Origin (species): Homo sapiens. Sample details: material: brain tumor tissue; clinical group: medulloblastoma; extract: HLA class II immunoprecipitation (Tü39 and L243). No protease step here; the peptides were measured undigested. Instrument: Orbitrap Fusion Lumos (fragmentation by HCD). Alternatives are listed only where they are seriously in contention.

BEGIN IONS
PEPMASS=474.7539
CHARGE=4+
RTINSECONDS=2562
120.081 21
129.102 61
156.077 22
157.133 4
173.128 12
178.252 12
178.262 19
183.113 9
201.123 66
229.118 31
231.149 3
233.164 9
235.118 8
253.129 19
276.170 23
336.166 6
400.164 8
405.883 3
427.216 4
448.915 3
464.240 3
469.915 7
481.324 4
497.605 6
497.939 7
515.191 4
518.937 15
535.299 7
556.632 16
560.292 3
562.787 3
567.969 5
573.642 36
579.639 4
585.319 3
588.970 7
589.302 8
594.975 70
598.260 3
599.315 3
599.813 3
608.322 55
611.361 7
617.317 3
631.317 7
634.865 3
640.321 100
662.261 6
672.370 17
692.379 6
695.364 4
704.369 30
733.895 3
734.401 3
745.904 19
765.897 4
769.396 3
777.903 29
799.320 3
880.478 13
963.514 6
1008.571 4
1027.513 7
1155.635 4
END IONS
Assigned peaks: 156.077 (y1 +H); 253.129 (y2 +P); 400.164 (y3 +M(ox)); 515.191 (y4 +D); 662.261 (y5 +F); 799.320 (y6 +H); 640.321 (y10++); 427.216 (y10+++); 704.369 (y11++ +K); 469.915 (y11+++); 777.903 (y12++ +F); 518.937 (y12+++); 556.632 (y13+++ +I); 594.975 (y14+++ +D); 229.118 (b2 +ID); 235.118 (y2-H2O); 336.166 (y3-CH4SO); 598.260 (y5-CH4SO); 608.322 (y10-CH4SO++); 631.317 (y10-H2O++); 672.370 (y11-CH4SO++); 695.364 (y11-H2O++); 745.904 (y12-CH4SO++); 769.396 (y12-NH3++); 201.123 (a2); 276.170 (FK internal); 481.324 (KPVR internal); 120.081 (immonium F)
Best match: IDIFKPVRKHFDM(ox)PH
Confidence: 0.99
Elemental formula: C88H134N24O21S | Calculated monoisotopic mass: 1894.9876 Da | Error: -0.6 ppm | Cleavages seen: 11 of 14 | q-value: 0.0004 | Organism: Homo sapiens | Observed mass: 1894.986 Da